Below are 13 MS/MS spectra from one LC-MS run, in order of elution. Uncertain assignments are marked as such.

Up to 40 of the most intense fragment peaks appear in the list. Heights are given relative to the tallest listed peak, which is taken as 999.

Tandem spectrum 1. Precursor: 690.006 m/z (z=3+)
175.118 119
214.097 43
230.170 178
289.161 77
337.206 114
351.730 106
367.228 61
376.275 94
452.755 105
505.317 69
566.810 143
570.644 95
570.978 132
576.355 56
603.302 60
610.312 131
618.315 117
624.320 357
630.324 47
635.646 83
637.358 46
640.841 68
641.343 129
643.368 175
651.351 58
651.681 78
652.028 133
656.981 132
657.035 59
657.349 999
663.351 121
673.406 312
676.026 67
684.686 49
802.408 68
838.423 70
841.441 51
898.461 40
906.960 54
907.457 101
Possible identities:
  [+229.1629]-HVS[+79.9663]TSDIDEK[+229.1629]ENR - 40%
  [+229.1629]-HVSTS[+79.9663]DIDEK[+229.1629]ENR - 40%
  [+229.1629]-HVST[+79.9663]SDIDEK[+229.1629]ENR - 15%
The peaks do not settle the modification site.
Peak identities for the first candidate:
mz,ion
657.349,prec-H3PO4^3
624.320,y8^2
230.170,cleaved tag
566.810,y7^2
175.118,y1
452.755,y5^2
289.161,y2
838.423,b6-H3PO4
802.408,y12-H3PO4^2
367.228,b1
841.441,b11-H3PO4^2
898.461,b12-H3PO4^2

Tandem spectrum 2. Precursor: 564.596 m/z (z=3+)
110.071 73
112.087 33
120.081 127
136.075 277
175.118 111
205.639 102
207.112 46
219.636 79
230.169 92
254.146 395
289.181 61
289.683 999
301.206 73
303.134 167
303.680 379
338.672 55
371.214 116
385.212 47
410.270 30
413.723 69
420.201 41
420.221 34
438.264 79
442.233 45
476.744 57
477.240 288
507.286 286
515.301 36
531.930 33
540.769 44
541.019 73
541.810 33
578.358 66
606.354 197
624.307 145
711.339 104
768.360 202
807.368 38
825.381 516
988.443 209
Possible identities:
  [+229.1629]-AHS[+79.9663]VYGGSFGGSTR - 99%
Matched intensity: 70%
Order taken from the database: G11-T13
Peak identities:
mz,ion
825.381,y9
254.146,b3-H3PO4^2
303.680,b4-H3PO4^2
477.240,y5
507.286,b3-H3PO4
136.075,immonium Y
988.443,y10
768.360,y8
606.354,b4-H3PO4
303.134,b3^2
624.307,y6
120.081,immonium F
175.118,y1
711.339,y7
230.169,cleaved tag
438.264,b2
219.636,b2^2
110.071,immonium H
301.206,b1
413.723,b6-H3PO4^2
385.212,b5-H3PO4^2
442.233,b7-H3PO4^2
807.368,y9-H2O
420.221,y4
531.930,prec-H3PO4^3
112.087,immonium R-NH3
410.270,a2

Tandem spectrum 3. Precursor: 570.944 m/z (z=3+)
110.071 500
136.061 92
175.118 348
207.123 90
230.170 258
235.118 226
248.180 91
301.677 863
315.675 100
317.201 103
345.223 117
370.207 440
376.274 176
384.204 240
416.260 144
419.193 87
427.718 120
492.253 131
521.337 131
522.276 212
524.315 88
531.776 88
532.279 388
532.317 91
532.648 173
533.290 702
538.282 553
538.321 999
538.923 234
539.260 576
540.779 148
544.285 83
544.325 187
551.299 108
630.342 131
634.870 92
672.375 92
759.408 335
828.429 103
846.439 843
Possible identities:
  [+229.1629]-SFS[+79.9663]PHSSQQGALR - 98%
Matched intensity: 53%
Order taken from the database: F2-S3, G10-L12
Peak identities:
mz,ion
846.439,y8
533.290,b3-H3PO4
538.282,prec-H3PO4^3
110.071,immonium H
370.207,int(QGAL)
175.118,y1
759.408,y7
230.170,cleaved tag
384.204,b5-H3PO4^2
235.118,int(PH)
540.779,y10^2
416.260,y4
492.253,y9^2
630.342,b4-H3PO4
427.718,b6-H3PO4^2
828.429,y8-H2O
317.201,b1
672.375,y6
207.123,int(PH-CO)
531.776,y10-H2O^2

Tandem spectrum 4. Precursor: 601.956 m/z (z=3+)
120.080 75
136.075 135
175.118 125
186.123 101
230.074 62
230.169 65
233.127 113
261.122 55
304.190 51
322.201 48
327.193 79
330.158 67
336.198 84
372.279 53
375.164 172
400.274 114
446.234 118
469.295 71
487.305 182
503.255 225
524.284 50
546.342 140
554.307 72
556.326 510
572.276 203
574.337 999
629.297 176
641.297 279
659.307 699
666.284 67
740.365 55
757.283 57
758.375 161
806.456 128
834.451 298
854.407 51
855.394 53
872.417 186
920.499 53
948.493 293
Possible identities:
  [+229.1629]-GISSPYNVSS[+79.9663]GPSSR - 95%
Matched intensity: 80%
Order taken from the database: G1-I2, P5-Y6, S9-S10, P12-S14
Peak identities:
mz,ion
574.337,b4
659.307,y7-H3PO4
556.326,b4-H2O
834.451,b6
948.493,b7
503.255,y5
572.276,y6-H3PO4
872.417,y9-H3PO4
487.305,b3
375.164,int(PYN)
758.375,y8-H3PO4
546.342,a4
136.075,immonium Y
806.456,a6
175.118,y1
446.234,y4
400.274,b2
233.127,int(PY-CO)
469.295,b3-H2O
330.158,y7-H3PO4^2
230.169,cleaved tag
757.283,y7
261.122,int(PY)
920.499,a7
372.279,a2

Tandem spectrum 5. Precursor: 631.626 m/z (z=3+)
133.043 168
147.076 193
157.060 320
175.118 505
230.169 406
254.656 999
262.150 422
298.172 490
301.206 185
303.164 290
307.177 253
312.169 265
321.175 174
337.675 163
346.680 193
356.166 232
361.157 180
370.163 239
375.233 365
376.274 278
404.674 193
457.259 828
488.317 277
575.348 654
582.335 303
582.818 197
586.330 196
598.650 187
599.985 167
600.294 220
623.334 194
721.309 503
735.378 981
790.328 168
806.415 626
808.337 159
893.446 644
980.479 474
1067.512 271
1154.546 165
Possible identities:
  [+229.1629]-ASS[+79.9663]PSSSSSAC[+57.0215]SLLSR - 80%
  [+229.1629]-AS[+79.9663]SPSSSSSAC[+57.0215]SLLSR - 20%
The peaks do not settle the modification site.
Peak identities for the first candidate:
mz,ion
735.378,y6
457.259,b3-H3PO4
575.348,y5
893.446,y8
806.415,y7
175.118,y1
721.309,b5-H2O
980.479,y9
262.150,y2
230.169,cleaved tag
375.233,y3
488.317,y4
1067.512,y10
301.206,b1
133.043,immonium C(cam)
1154.546,y11
808.337,b6-H2O

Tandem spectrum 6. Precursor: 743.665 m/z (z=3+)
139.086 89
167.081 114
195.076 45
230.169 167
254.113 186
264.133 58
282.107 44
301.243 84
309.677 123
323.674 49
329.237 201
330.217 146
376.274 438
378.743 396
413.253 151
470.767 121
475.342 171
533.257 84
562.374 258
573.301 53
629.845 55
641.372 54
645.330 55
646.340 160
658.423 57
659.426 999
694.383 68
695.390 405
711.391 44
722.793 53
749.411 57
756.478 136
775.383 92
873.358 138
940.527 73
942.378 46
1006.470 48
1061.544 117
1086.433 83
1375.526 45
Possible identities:
  [+229.1629]-SM[+15.9949]S[+79.9663]IESGSSDS[+79.9663]PPSVK[+229.1629] - 50%
  [+229.1629]-S[+79.9663]M[+15.9949]SIESGSSDS[+79.9663]PPSVK[+229.1629] - 50%
The peaks do not settle the modification site.
Peak identities for the first candidate:
mz,ion
659.426,y4
376.274,y1
378.743,y5^2
562.374,y3
475.342,y2
230.169,cleaved tag
646.340,b4-H3PO4
413.253,y6-H3PO4^2
330.217,y4^2
873.358,b5
756.478,y5
470.767,y7-H3PO4^2
775.383,b5-H3PO4
533.257,b3-H3PO4
1086.433,b8-H2O
940.527,y7-H3PO4
1006.470,b8-H3PO4
942.378,b6-H2O
1375.526,b11-H3PO4

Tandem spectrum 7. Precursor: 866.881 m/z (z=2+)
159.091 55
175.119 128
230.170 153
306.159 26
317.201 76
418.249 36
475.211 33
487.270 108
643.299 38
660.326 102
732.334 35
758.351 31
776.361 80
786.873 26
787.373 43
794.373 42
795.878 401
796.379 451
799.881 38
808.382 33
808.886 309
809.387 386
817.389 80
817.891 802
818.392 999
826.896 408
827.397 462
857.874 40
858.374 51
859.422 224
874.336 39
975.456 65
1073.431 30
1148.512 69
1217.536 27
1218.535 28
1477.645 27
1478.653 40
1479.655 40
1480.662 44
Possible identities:
  [+229.1629]-STS[+79.9663]SSDAQPAWMR - 95%
Matched intensity: 53%
Order taken from the database: S4-D6, A7-Q8, P9-W11
Peak identities:
mz,ion
818.392,prec-H3PO4^2 M+1
817.891,prec-H3PO4^2
859.422,y7
230.170,cleaved tag
175.119,y1
487.270,b3-H3PO4
660.326,y5
776.361,b6-H3PO4
317.201,b1
1148.512,y10
975.456,b8-H3PO4
159.091,immonium W
858.374,prec-NH3^2
857.874,prec-H2O^2
874.336,b6
643.299,y5-NH3
418.249,b2
475.211,y3-NH3
1073.431,b8
1218.535,y11-H3PO4 M+1
1217.536,y11-H3PO4
306.159,y2

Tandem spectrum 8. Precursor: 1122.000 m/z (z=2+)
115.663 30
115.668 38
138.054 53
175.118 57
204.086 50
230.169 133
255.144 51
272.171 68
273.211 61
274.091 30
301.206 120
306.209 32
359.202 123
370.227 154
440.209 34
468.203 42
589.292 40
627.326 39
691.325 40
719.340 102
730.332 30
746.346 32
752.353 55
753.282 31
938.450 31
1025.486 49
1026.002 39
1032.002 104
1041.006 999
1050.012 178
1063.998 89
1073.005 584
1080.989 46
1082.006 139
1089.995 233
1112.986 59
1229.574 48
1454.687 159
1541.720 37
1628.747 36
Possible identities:
  [+229.1629]-AS[+79.9663]M[+15.9949]SSPQGFSSVYTESPR - 99%
Matched intensity: 54%
Order taken from the database: P6-Q7, G8-F9, S11-V12, T14-E15
Peak identities:
mz,ion
1073.005,prec-H3PO4^2
1089.995,prec-CH4SO^2
1454.687,y13
370.227,b2-H3PO4
230.169,cleaved tag
359.202,y3
301.206,b1
719.340,y13-NH3^2
272.171,y2
273.211,a1
1112.986,prec-H2O^2
175.118,y1
752.353,y6
255.144,y2-NH3
1025.486,y9
1229.574,y11
468.203,b2
589.292,y5
691.325,b5-H3PO4
1541.720,y14
1628.747,y15
440.209,a2
938.450,y8

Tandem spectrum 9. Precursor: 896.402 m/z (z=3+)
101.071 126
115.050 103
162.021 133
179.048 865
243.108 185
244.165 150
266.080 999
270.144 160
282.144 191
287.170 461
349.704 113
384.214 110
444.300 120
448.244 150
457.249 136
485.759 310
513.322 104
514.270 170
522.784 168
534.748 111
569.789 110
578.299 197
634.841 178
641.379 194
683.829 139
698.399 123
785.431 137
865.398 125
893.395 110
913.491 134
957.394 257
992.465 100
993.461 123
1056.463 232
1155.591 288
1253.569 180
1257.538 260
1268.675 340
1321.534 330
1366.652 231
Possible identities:
  [+229.1629]-TLS[+79.9663]QGSQGGQLPPSPSNTM[+15.9949]EVSC[+57.0215] - 90%
Matched intensity: 60%
Order taken from the database: T1-L2, S3-Q10, P12-V21
Peak identities:
mz,ion
266.080,y2
179.048,y1
1268.675,b11-H3PO4
1321.534,y12
1155.591,b10-H3PO4
1257.538,y12-CH4SO
1366.652,b11
641.379,b4-H3PO4
282.144,int(PPS)
243.108,int(QGG)
1253.569,b10
785.431,b6-H3PO4
913.491,b7-H3PO4
101.071,immonium Q
865.398,b6-H2O
698.399,b5-H3PO4
993.461,b7-H2O
444.300,b2
513.322,b3-H3PO4
115.050,int(GG)

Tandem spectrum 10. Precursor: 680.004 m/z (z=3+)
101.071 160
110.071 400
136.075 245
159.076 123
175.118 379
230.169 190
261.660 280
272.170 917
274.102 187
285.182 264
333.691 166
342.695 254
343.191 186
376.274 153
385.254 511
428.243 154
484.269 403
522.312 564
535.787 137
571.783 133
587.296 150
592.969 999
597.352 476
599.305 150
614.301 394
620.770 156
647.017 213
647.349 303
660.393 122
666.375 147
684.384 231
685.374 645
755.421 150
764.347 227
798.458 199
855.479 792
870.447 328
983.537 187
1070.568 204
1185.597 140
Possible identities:
  [+229.1629]-GQS[+79.9663]LSADSQGLYHLPR - 98%
Matched intensity: 70%
Order taken from the database: G1-A6
Peak identities:
mz,ion
272.170,y2
855.479,y7
685.374,y5
522.312,y4
385.254,y3
597.352,b4-H3PO4
484.269,b3-H3PO4
110.071,immonium H
175.118,y1
870.447,b7-H3PO4
261.660,y4^2
136.075,immonium Y
684.384,b5-H3PO4
764.347,b5-H2O
1070.568,y9
798.458,y6
230.169,cleaved tag
983.537,y8
274.102,int(SAD)
343.191,y5^2
101.071,immonium Q
428.243,y7^2
755.421,b6-H3PO4
1185.597,y10
535.787,y9^2
159.076,int(SA)

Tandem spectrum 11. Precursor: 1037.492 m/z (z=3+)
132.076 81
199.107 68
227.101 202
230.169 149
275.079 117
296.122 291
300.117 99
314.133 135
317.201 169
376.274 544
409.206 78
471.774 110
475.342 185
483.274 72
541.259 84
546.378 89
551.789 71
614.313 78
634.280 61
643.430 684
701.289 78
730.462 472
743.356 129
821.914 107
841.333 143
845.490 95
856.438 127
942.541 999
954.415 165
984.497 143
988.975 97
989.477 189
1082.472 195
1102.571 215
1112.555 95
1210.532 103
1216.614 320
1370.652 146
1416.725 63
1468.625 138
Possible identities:
  [+229.1629]-SPS[+79.9663]MELQQGSNPESINC[+57.0215]PDSPAVK[+229.1629] - 95%
Matched intensity: 93%
Order taken from the database: P2-E5, G9-N11, P12-E13, S14-I15
Peak identities:
mz,ion
942.541,y7
643.430,y4
376.274,y1
730.462,y5
1216.614,y9
296.122,int(PES-H2O)
1102.571,y8
227.101,int(PE)
1082.472,b7
475.342,y2
317.201,b1
954.415,b6
230.169,cleaved tag
1370.652,b11-H3PO4
841.333,b5
984.497,b7-H3PO4
1468.625,b11
314.133,int(PES)
743.356,b5-H3PO4
856.438,b6-H3PO4
275.079,int(NC[+57.0215])
471.774,y7^2
821.914,y13^2
1210.532,b8
300.117,int(PDS)
1112.555,b8-H3PO4
845.490,y6
546.378,y3
541.259,int(PESIN)
614.313,b4-H3PO4
701.289,int(PESINC[+57.0215])
483.274,b3-H3PO4
551.789,y8^2
199.107,int(PE-CO)
1416.725,y11

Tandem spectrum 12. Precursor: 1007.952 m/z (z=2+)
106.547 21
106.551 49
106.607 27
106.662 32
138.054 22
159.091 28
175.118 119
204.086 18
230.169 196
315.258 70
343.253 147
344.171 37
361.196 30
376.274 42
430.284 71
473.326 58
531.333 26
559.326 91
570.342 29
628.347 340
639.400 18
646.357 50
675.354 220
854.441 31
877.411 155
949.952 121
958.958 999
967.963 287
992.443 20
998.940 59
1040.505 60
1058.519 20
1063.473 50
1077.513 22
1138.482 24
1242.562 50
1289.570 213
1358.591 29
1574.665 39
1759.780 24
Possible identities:
  [+229.1629]-LSES[+79.9663]PEADSDSNLWR - 99%
Matched intensity: 79%
Order taken from the database: P5-E6, S9-D10, S11-L13
Peak identities:
mz,ion
958.958,prec-H3PO4^2
628.347,b4-H3PO4
675.354,y5
1289.570,y11
230.169,cleaved tag
877.411,y7
343.253,b1
175.118,y1
559.326,b3
430.284,b2
315.258,a1
1040.505,b8-H3PO4
998.940,prec-H2O^2
1242.562,b10-H3PO4
1063.473,y9
1574.665,y14-H3PO4
344.171,y2-NH3
854.441,b6-H3PO4
361.196,y2
1358.591,y12-H3PO4
159.091,immonium W
531.333,a3
1138.482,b8
992.443,y8

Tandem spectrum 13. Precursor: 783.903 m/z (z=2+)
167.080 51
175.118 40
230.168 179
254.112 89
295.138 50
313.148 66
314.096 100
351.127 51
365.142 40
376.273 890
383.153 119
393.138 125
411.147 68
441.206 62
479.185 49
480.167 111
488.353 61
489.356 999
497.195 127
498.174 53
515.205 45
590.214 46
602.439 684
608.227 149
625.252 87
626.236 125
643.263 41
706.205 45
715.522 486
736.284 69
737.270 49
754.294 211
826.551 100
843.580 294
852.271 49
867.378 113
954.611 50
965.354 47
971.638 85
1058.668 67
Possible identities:
  [+42.0106]-SDS[+79.9663]PSQQLIIK[+229.1629] - 90%
  [+42.0106]-S[+79.9663]DSPSQQLIIK[+229.1629] - 5%
The peaks do not settle the modification site.
Matched intensity: 78%
Order taken from the database: S1-P4
Peak identities for the first candidate:
mz,ion
489.356,y2
376.273,y1
602.439,y3
715.522,y4
843.580,y5
754.294,b7-H3PO4
230.168,cleaved tag
626.236,b6-H3PO4
867.378,b8-H3PO4
314.096,b3-H3PO4
826.551,y5-NH3
971.638,y6
411.147,b4-H3PO4
1058.668,y7
313.148,int(PSQ)
441.206,int(PSQQ)
498.174,b5-H3PO4
954.611,y6-NH3
295.138,int(PSQ-H2O)
852.271,b7
965.354,b8
706.205,b6-H2O

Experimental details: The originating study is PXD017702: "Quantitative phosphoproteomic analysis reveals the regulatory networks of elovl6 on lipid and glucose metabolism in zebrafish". The sample was obtained from Danio rerio. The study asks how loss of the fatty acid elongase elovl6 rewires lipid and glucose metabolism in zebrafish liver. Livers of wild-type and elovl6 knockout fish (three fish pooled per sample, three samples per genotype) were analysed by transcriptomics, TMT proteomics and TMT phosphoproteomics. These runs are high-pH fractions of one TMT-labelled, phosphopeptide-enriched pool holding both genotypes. Sample details: material: liver; extract: IMAC phosphopeptide enrichment; tmt mix: wild type and elovl6 knockout livers. The digesting enzyme was trypsin. Fragment spectra were generated by HCD and measured on Q Exactive Plus.